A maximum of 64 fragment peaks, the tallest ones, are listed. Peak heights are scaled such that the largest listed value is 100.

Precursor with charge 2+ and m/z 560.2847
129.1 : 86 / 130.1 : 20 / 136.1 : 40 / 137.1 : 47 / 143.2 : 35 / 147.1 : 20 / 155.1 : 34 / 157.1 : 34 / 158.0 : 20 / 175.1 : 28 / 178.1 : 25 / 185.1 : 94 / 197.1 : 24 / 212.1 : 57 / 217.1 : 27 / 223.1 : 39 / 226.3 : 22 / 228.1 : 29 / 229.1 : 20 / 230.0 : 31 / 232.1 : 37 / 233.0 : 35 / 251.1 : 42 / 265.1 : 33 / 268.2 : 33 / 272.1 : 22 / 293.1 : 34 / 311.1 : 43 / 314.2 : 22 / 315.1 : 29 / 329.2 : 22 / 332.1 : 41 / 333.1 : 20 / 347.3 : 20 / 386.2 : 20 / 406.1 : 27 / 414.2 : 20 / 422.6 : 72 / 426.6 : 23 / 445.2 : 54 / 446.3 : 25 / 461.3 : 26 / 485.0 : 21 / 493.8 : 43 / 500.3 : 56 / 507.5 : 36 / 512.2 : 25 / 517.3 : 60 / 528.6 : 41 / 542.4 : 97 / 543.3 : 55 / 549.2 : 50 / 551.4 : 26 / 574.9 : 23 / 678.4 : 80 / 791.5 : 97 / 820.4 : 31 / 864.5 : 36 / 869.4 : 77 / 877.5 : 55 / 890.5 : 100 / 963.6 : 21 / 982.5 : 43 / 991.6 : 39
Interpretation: [Carbamidomethyl]-ATVLESEGTR (confidence 85%)
Mass error: -1.7 ppm; Bond coverage: 6 of 9; Species: Homo sapiens
Labelled peaks:
129.1,b1
175.1,y1
230.0,b2
329.2,b3
414.2,a4
549.2,y5
551.4,prec-H2O²⁺
678.4,y6
791.5,y7
890.5,y8
991.6,y9

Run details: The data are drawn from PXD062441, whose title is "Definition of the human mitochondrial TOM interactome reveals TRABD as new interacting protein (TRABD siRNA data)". Organism of origin: Homo sapiens. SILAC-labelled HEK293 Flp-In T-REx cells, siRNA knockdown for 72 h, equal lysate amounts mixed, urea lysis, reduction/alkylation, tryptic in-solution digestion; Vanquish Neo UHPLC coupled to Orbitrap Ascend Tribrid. Conditions of this sample: strain: HEK293 Flp-In T-REx; material: whole cell lysate; medium: SILAC DMEM high glucose with 10% dialyzed FBS; time: 72 h after siRNA transfection; silac mix: TRABD siRNA versus non-targeting siRNA. Peptides were generated by digestion with trypsin. The instrument was Orbitrap Ascend, and the fragmentation method was HCD. Expect fragment mass errors of up to 0.5 m/z.